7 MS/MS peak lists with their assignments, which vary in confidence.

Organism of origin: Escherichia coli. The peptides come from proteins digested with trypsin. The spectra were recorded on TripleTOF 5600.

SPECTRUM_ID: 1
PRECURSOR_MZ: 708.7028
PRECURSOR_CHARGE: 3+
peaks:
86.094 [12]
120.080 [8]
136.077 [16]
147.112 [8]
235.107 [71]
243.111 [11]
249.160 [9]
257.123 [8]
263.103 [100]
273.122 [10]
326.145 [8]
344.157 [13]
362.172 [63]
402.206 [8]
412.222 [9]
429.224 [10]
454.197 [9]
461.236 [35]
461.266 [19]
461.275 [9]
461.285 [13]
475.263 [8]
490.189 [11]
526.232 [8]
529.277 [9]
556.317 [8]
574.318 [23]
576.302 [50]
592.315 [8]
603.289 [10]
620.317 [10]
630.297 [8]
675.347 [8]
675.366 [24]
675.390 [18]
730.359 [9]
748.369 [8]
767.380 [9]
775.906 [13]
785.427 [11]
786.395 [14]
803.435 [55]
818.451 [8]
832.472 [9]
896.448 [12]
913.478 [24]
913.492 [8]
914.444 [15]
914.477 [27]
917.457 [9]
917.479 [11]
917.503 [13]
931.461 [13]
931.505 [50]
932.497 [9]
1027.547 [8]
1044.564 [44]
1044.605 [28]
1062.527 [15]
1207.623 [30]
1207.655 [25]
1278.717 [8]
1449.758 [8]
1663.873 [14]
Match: DFVVLTGNAYLQQVDSNIK
How sure: 0.99
Next best: -
Share of listed intensity explained: 70%; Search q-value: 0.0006; Organism: Escherichia coli; Neutral mass: 2123.087 Da
Marked peaks: y_1 +K = 147.112 | y_4 +SNI = 461.275 | y_5 +D = 576.302 | y_7 +QV = 803.435 | y_9 +LQ = 1044.564 | y_10 +Y = 1207.623 | y_14²⁺ = 775.906 | y_15 +L = 1663.873 | y_17²⁺ +VV = 931.505 | b_2 +DF = 263.103 | b_3 +V = 362.172 | b_4 +V = 461.236 | b_5 +L = 574.318 | b_6 +T = 675.366 | b_9 +GNA = 917.479 | b_13 = 1449.758 | y_7-H2O = 785.427 | y_7-NH3 = 786.395 | y_8-H2O = 913.478 | y_8-NH3 = 914.444 | y_9-NH3 = 1027.547 | y_14-NH3²⁺ = 767.380 | b_3-H2O = 344.157 | b_5-H2O = 556.317 | b_10-H2O = 1062.527 | a_2 = 235.107 | internal-GNA = 243.111 | internal-QQ = 257.123 | internal-TGN = 273.122 | immonium L/I = 86.094 | immonium F = 120.080 | immonium Y = 136.077 | y_8-H2O M+1 = 914.477

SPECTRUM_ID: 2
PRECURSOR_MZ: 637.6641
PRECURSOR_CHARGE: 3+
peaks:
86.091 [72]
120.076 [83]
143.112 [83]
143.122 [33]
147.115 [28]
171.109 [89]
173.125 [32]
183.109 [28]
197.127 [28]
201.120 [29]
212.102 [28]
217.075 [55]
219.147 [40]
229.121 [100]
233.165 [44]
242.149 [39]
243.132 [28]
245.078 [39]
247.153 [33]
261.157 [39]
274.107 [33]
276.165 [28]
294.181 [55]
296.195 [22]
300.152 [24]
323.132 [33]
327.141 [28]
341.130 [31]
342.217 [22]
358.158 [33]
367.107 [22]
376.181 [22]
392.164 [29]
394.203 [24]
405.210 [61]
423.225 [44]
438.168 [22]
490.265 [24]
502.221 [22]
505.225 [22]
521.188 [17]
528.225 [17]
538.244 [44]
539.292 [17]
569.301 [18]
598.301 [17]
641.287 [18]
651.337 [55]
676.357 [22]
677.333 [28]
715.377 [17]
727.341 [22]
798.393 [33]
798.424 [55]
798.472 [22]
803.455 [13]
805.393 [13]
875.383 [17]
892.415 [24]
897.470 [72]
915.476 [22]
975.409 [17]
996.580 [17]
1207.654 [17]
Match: GLAVESEGATVVFLDEFK
How sure: 0.90
Next best: -
Share of listed intensity explained: 25%; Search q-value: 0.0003; Organism: Escherichia coli; Neutral mass: 1909.970 Da
Marked peaks: y_1 +K = 147.115 | y_2 +F = 294.181 | y_3 +E = 423.225 | y_4 +D = 538.244 | y_5 +L = 651.337 | y_6 +F = 798.393 | y_7 +V = 897.470 | b_3 +GLA = 242.149 | y_3-H2O = 405.210 | y_8-NH3²⁺ = 490.265 | y_11-H2O = 1207.654 | b_6-H2O = 539.292 | internal-LDE = 358.158 | internal-FLDE = 505.225

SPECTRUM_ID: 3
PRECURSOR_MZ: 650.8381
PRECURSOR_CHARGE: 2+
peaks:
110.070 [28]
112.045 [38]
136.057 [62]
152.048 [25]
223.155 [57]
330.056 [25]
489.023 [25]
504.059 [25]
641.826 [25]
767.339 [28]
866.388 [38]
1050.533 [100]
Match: HIALVAHDHC(+57.02)K
How sure: 0.90
Next best: -
Share of listed intensity explained: 58%; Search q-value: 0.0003; Organism: Escherichia coli; Neutral mass: 1299.662 Da
Marked peaks: y_6 = 767.339 | y_7 +V = 866.388 | y_9 +AL = 1050.533 | a_2 = 223.155 | p-H2O²⁺ = 641.826 | immonium H = 110.070

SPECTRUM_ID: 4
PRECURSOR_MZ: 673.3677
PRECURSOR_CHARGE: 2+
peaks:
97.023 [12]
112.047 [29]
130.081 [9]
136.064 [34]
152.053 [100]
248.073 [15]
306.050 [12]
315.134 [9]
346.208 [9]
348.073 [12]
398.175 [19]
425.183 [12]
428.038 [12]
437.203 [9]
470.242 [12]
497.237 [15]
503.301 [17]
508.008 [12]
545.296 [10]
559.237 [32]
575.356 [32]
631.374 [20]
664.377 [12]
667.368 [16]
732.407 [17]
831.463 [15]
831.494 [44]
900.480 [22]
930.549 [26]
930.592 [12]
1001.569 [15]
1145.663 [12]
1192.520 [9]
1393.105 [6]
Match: AENTVVTGAGWLK
How sure: 0.90
Next best: -
Share of listed intensity explained: 20%; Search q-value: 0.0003; Organism: Escherichia coli; Neutral mass: 1344.721 Da
Marked peaks: y_4 = 503.301 | y_7 +TGA = 732.407 | y_8 +V = 831.463 | y_9 +V = 930.549 | y_11 +NT = 1145.663 | b_3 +AEN = 315.134 | b_4-H2O = 398.175 | b_5-H2O = 497.237

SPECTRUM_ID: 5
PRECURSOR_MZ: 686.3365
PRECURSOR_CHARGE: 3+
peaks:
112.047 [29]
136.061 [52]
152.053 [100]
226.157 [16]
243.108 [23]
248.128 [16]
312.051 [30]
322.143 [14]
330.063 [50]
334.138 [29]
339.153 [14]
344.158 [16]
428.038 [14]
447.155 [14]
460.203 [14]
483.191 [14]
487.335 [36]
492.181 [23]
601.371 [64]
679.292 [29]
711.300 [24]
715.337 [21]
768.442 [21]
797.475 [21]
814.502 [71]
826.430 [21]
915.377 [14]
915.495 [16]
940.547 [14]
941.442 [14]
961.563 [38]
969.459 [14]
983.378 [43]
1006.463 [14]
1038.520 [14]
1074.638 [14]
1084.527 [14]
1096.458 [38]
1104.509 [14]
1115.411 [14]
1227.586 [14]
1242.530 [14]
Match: KPGM(+15.99)DRS(+79.97)DLFNVNAGIVK
How sure: 0.90
Next best: -
Share of listed intensity explained: 29%; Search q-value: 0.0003; Organism: Escherichia coli; Neutral mass: 2055.988 Da
Marked peaks: y_5 = 487.335 | y_6 +N = 601.371 | y_9 +FNV = 961.563 | y_10 +L = 1074.638 | b_2 +KP = 226.157 | b_8 = 983.378 | b_8²⁺ = 492.181 | b_9 +L = 1096.458 | b_11²⁺ +FN = 679.292 | b_8-H2O²⁺ = 483.191

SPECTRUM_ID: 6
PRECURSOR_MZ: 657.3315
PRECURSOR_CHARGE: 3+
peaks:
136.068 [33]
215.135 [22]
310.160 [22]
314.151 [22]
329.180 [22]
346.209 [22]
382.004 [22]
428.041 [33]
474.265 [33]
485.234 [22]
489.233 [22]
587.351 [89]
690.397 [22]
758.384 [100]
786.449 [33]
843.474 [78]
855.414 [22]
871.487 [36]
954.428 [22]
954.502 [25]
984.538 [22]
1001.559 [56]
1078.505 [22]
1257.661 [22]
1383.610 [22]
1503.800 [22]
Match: GYINS(+79.97)LGALTGGQALQQAK
How sure: 0.70
Next best: GYINSLGALT(+79.97)GGQALQQAK, 0.15
The doubt is over which residue is modified.
Organism: Escherichia coli; Neutral mass: 1968.973 Da
Marked peaks for the first candidate: y_3 +QAK = 346.209 | y_4 +Q = 474.265 | y_5 +L = 587.351 | y_7 +QA = 786.449 | y_8 +G = 843.474 | b_14 = 1383.610 | y_3-NH3 = 329.180 | b_8-H3PO4 = 758.384

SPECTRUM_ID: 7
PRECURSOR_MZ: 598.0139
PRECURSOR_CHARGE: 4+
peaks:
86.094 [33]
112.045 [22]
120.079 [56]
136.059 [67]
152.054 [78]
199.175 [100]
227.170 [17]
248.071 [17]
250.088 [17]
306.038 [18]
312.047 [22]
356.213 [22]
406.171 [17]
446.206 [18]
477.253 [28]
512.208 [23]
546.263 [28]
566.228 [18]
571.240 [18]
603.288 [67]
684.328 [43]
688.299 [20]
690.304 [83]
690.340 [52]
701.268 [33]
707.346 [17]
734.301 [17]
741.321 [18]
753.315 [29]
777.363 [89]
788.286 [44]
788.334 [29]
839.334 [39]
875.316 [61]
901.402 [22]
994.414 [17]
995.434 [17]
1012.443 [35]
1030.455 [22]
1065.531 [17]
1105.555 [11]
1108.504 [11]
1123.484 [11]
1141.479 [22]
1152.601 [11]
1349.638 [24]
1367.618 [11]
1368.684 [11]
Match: LLEGEDAHLSSSQFSSGSQSS(+79.97)R
How sure: 0.40
Next best: LLEGEDAHLSSSQFSSGS(+79.97)QSSR, 0.30; LLEGEDAHLSSSQFSSGSQS(+79.97)SR, 0.20
The doubt is over which residue is modified.
Organism: Homo sapiens; Neutral mass: 2388.026 Da
Marked peaks for the first candidate: y_6 = 701.268 | y_7 +S = 788.286 | y_8 +S = 875.316 | b_2 +LL = 227.170 | b_3 +E = 356.213 | b_10 = 1065.531 | b_13 +SSQ = 1367.618 | b_13²⁺ = 684.328 | y_5-H3PO4 = 546.263 | y_6-H3PO4 = 603.288 | y_7-H3PO4 = 690.304 | y_8-H3PO4 = 777.363 | b_13-H2O = 1349.638 | a_2 = 199.175 | immonium L/I = 86.094 | immonium F = 120.079